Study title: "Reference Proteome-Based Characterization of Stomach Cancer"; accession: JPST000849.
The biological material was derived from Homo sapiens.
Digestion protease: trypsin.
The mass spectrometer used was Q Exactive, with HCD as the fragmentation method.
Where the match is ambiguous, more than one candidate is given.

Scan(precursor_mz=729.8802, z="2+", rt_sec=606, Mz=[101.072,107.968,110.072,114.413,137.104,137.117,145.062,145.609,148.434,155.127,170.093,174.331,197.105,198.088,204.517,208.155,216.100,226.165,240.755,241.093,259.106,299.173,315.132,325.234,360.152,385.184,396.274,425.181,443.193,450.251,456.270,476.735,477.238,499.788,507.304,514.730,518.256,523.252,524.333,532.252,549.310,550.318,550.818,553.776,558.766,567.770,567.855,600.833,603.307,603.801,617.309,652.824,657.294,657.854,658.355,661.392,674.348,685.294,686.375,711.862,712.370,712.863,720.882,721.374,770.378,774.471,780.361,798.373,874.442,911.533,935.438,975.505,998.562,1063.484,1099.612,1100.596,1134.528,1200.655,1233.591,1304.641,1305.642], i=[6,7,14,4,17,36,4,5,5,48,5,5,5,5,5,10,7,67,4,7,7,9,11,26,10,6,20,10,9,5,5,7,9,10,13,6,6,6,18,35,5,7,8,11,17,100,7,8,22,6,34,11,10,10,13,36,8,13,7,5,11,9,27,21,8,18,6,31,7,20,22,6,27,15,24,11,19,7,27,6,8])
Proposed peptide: GSNTTSHLHQAVAK(+8)
How sure: almost certain
PTMs: a heavy SILAC label on K14 | Formula: C54[13C]6H99N19[15N]2O21 | Calculated monoisotopic mass: 1457.7466 Da | Precursor error: -0.5 ppm | Matched intensity: 80% | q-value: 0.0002 | Protein: Cytochrome b-c1 complex subunit 2, mitochondrial (UQCRC2, P22695) | Precursor neutral mass: 1457.746 Da | Order not shown by the fragments: G1-S2
Peak identities: 101.072 = immonium Q; 110.072 = immonium H; 137.117 = y1-H2O; 145.062 = b2; 155.127 = y1; 198.088 = internal NT-H2O; 208.155 = y2-H2O; 216.100 = internal NT; 226.165 = y2; 241.093 = b3-H2O; 259.106 = b3; 299.173 = internal QAV; 325.234 = y3; 360.152 = b4; 396.274 = y4; 443.193 = b5-H2O; 450.251 = internal LHQA; 456.270 = y8++; 499.788 = y9++; 507.304 = y5-NH3; 523.252 = b10-H2O++; 524.333 = y5; 532.252 = b10++; 550.318 = y10++; 550.818 = y10++ 13C; 558.766 = b11-H2O++; 567.770 = b11++; 600.833 = y11++; 617.309 = b12++; 652.824 = b13++; 657.294 = a7; 657.854 = y12++; 658.355 = y12++ 13C; 661.392 = y6; 685.294 = b7; 720.882 = prec-H2O++; 721.374 = prec-NH3++; 770.378 = a8; 774.471 = y7; 780.361 = b8-H2O; 798.373 = b8; 911.533 = y8; 935.438 = b9; 998.562 = y9; 1063.484 = b10; 1099.612 = y10; 1134.528 = b11; 1200.655 = y11; 1233.591 = b12; 1304.641 = b13; 1305.642 = b13 13C